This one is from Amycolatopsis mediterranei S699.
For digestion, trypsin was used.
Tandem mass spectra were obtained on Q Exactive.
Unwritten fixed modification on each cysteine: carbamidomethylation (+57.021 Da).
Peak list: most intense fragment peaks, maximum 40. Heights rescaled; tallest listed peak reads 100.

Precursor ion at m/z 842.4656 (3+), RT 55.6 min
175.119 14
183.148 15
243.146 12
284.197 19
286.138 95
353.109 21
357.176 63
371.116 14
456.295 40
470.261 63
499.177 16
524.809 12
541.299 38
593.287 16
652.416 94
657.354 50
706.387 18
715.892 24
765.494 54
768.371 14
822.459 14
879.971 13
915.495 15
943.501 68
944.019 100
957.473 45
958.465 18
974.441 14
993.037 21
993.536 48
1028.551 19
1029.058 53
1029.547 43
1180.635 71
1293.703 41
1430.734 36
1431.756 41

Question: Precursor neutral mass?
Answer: 2524.375 Da, obtained as 3 × (m/z − 1.00728).

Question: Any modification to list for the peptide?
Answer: No, none.

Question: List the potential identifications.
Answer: ADVALAVGADVLHLGQDDIPVPLAR
Probability correct: 99%

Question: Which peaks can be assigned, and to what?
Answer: y1 (175.119); y4 (456.295); y6 (652.416); y7 (765.494); y11 (1180.635); y12 (1293.703); y13++ (715.892); y18++ (943.501); y19++ (993.037); y20++ (1028.551); b3 (286.138); b4 (357.176); b5 (470.261); b6 (541.299); int(VAL) (284.197); y19++ 13C (993.536)